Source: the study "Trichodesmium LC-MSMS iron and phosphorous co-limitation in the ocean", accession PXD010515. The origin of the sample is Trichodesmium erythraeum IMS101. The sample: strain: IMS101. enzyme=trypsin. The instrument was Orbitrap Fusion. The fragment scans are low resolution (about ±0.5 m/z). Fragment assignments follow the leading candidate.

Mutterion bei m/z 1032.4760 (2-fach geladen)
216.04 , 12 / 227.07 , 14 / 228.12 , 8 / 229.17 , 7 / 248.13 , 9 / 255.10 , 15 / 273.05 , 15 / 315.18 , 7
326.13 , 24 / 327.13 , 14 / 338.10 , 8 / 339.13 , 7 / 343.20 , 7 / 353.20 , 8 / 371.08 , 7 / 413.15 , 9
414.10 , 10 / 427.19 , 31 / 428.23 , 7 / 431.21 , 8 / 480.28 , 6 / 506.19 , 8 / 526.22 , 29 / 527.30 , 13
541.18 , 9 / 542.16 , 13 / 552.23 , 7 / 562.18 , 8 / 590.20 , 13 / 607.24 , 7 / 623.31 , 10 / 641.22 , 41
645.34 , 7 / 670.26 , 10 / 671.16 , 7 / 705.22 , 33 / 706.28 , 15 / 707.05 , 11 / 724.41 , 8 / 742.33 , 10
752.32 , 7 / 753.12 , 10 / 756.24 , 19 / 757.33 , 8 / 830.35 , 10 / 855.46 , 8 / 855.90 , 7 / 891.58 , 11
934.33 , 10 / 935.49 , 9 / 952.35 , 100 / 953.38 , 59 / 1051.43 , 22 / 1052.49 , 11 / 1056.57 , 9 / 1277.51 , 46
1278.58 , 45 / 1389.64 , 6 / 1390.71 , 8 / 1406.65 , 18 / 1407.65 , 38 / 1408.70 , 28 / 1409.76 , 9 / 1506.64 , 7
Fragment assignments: {"248.13": "y2", "255.10": "b3-H2O", "273.05": "b3", "326.13": "b4-H2O", "413.15": "b5-H2O", "414.10": "b5-NH3", "431.21": "b5", "526.22": "y4", "527.30": "y4 isotope", "541.18": "b6-H2O", "542.16": "b6-NH3", "641.22": "y5", "756.24": "y6", "757.33": "y6 isotope", "855.46": "y7", "934.33": "y8-H2O", "952.35": "y8", "953.38": "y8 isotope", "1051.43": "y9", "1052.49": "y9 isotope", "1277.51": "y11", "1278.58": "y11 isotope", "1389.64": "y12-NH3", "1406.65": "y12"}
Top candidate: ANSASQVEPEVPVDDYDTK
Match confidence: 99%
Chemical formula: C87H134N22O36
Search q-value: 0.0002
Organism: Trichodesmium erythraeum